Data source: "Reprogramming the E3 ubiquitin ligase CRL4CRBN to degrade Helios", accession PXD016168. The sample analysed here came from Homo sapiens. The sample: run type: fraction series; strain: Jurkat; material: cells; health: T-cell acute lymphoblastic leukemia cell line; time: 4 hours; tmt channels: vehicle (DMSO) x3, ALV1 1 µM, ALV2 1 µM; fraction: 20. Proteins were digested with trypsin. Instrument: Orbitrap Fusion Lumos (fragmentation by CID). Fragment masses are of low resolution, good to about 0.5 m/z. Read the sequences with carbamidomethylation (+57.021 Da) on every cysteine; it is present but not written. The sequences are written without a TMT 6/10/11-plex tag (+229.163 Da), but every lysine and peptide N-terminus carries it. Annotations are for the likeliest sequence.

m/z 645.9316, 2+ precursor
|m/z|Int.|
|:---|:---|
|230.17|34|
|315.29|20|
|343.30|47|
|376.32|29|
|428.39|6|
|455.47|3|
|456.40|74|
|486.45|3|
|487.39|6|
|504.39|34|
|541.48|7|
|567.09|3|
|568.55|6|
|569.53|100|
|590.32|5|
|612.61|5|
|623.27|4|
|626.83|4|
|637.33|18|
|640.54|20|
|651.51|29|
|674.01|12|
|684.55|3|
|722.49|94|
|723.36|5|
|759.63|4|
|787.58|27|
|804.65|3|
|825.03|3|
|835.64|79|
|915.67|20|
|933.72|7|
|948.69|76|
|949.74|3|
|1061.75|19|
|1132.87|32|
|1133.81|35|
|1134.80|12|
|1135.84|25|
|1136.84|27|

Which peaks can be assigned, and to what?
376.32	y1 +K
504.39	y2 +Q
651.51	y3 +F
722.49	y4 +A
835.64	y5 +L
948.69	y6 +L
343.30	b1 +L
456.40	b2 +L
569.53	b3 +L
640.54	b4 +A
787.58	b5 +F
915.67	b6 +Q
486.45	y2-H2O
487.39	y2-NH3
315.29	a1
428.39	a2
541.48	a3
612.61	a4
759.63	a5
723.36	y4 iso1
949.74	y6 iso1

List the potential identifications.
- LLLAFQK (near certain, 99%)

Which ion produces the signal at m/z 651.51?
Ion: y3. m/z: 651.51. Corresponds to the last 3 residues (FQK), charge 1+.

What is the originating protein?
Chromobox protein homolog 2 (CBX2, Q14781), residues 54 to 60.